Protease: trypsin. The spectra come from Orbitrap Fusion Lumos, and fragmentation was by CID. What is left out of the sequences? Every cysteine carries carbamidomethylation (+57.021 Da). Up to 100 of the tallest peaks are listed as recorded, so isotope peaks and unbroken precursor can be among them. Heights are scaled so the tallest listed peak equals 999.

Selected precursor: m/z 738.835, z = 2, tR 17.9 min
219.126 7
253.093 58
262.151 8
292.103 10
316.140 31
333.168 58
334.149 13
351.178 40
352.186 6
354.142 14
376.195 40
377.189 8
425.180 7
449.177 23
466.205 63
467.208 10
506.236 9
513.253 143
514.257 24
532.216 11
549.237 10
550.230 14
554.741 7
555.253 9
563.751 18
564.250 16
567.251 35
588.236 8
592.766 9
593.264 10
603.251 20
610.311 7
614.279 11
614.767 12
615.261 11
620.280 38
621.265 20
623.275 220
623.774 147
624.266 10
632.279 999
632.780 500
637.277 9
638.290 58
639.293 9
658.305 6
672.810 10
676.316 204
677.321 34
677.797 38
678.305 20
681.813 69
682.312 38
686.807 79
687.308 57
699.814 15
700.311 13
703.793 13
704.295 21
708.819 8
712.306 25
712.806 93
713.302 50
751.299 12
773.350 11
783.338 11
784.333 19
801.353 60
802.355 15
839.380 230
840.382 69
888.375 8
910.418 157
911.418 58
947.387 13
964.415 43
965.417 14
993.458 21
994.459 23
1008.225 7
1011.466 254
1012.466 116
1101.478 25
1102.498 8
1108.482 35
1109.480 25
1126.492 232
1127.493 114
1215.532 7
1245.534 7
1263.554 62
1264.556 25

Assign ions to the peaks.
262.151 → y2 +SR
376.195 → y3 +N
513.253 → y4 +H
676.316 → y5 +Y
839.380 → y6 +Y
910.418 → y7 +A
1011.466 → y8 +T
506.236 → y8^2
1126.492 → y9 +D
563.751 → y9^2
1263.554 → y10 +H
632.279 → y10^2
681.813 → y11^2 +V
351.178 → b3 +NVH
466.205 → b4 +D
567.251 → b5 +T
638.290 → b6 +A
801.353 → b7 +Y
964.415 → b8 +Y
1101.478 → b9 +H
658.305 → y5-H2O
993.458 → y8-H2O
1108.482 → y9-H2O
554.741 → y9-H2O^2
1245.534 → y10-H2O
623.275 → y10-H2O^2
672.810 → y11-H2O^2
333.168 → b3-H2O
334.149 → b3-NH3
449.177 → b4-NH3
549.237 → b5-H2O
550.230 → b5-NH3
620.280 → b6-H2O
621.265 → b6-NH3
783.338 → b7-H2O
784.333 → b7-NH3
947.387 → b8-NH3
253.093 → internal HD
354.142 → internal HDT
425.180 → internal HDTA
467.208 → b4 isotope
514.257 → y4 isotope
564.250 → y9^2 isotope
623.774 → y10-H2O^2 isotope
632.780 → y10^2 isotope
639.293 → b6 isotope
677.321 → y5 isotope
682.312 → y11^2 isotope
802.355 → b7 isotope
840.382 → y6 isotope
911.418 → y7 isotope
965.417 → b8 isotope
994.459 → y8-H2O isotope
1012.466 → y8 isotope
1109.480 → y9-H2O isotope
1127.493 → y9 isotope
1264.556 → y10 isotope

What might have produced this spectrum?
NVHDTAYYHNSR
Probability correct: 99%

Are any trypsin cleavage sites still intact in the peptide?
No.